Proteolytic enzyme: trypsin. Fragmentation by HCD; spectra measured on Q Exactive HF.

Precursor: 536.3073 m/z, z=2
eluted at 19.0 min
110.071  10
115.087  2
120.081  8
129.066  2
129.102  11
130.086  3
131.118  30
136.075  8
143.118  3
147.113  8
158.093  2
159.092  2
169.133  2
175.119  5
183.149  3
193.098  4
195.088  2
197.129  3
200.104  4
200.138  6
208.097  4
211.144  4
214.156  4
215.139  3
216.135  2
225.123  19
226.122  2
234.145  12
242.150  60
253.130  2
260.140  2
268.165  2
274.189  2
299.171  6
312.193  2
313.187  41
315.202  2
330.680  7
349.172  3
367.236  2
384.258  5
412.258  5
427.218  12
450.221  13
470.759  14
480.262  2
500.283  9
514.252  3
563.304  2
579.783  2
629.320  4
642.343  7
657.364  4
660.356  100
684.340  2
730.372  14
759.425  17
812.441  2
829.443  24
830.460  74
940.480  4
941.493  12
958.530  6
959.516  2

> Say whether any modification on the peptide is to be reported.
Modifications to report: none.

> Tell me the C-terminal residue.
It is lysine (K).

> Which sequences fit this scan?
IQAVPITDSK (confidence 99%)

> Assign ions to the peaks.
y6 = 660.356 | y8 = 830.460 | b2 = 242.150 | b3 = 313.187 | b2-NH3 = 225.123 | y7 = 759.425 | y9-H2O 2+ = 470.759 | y4 = 450.221 | y9-NH3 = 941.493 | y2 = 234.145 | internal PITD = 427.218 | y1-H2O = 129.102 | y1 = 147.113 | y6 2+ = 330.680 | y6-H2O = 642.343 | y9 = 958.530 | internal QAV = 299.171 | b4 = 412.258 | a4 = 384.258 | a2 = 214.156 | internal PI = 211.144 | internal QA = 200.104 | internal IT = 215.139 | y3 = 349.172 | internal PITDS = 514.252 | internal VP = 197.129 | internal PI-CO = 183.149 | y1-NH3 = 130.086 | internal AVP = 268.165 | internal PIT = 312.193 | internal VP-CO = 169.133 | y2-H2O = 216.135 | y5 = 563.304

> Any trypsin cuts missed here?
Zero.

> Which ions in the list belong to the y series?
y1, y2, y3, y4, y5, y6, y7, y8 and y9.

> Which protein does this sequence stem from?
Plectin b (LOC118310757, A0A8D3DLZ8), residues 1605 to 1614; the same sequence is also encoded elsewhere (other genes: 2).